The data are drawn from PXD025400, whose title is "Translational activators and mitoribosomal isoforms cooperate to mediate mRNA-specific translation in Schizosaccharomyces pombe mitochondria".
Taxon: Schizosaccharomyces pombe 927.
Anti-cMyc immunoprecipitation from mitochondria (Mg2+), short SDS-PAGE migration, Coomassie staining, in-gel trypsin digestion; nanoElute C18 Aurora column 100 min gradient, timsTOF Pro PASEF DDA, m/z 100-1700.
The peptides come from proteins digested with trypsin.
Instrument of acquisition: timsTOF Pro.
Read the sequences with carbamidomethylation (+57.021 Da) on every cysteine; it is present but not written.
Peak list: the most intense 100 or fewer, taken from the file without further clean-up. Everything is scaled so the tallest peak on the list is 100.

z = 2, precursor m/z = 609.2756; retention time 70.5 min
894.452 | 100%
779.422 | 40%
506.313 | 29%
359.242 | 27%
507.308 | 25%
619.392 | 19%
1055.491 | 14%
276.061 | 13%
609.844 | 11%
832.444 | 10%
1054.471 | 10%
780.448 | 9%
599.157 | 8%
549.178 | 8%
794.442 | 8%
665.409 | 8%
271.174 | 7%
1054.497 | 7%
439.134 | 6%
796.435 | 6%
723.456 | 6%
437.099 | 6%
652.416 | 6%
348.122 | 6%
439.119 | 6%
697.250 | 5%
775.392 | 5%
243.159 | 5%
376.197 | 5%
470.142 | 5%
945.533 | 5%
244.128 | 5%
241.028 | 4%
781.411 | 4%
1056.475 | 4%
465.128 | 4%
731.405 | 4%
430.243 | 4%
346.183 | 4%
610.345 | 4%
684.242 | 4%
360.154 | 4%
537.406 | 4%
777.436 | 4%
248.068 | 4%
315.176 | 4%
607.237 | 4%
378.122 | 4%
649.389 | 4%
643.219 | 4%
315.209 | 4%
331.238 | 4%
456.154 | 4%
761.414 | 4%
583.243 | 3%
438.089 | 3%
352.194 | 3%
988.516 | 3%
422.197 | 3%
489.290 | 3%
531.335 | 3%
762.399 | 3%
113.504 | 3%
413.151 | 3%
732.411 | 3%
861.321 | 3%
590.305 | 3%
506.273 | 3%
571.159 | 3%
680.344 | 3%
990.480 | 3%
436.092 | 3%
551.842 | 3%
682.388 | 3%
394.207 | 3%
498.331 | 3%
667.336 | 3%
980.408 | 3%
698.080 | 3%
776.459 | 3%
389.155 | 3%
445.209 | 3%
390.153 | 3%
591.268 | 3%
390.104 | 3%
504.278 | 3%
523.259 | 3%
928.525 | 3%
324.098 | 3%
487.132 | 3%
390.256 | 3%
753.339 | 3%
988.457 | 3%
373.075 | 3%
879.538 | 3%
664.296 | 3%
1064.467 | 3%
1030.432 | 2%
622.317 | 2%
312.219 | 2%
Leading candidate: YCDCLFAIR
ID confidence: near certain, 99%
Mods: only the fixed ones; Molecular formula: C53H80N14O15S2; Theoretical neutral mass: 1216.5369 Da; Explained intensity: 42%; Cleavages seen: 6 of 8; Species: Schizosaccharomyces pombe; Observed mass: 1216.537 Da; Order taken from the database: A7-R9
Labelled peaks: 359.242 -> y3 +AIR, 506.313 -> y4 +F, 619.392 -> y5 +L, 779.422 -> y6 +C, 894.452 -> y7 +D, 1054.471 -> y8 +C, 324.098 -> b2 +YC, 439.134 -> b3 +D, 599.157 -> b4 +C, 271.174 -> y2-17, 489.290 -> y4-17, 762.399 -> y6-17, 571.159 -> a4, 436.092 -> CDC internal, 549.178 -> CDCL internal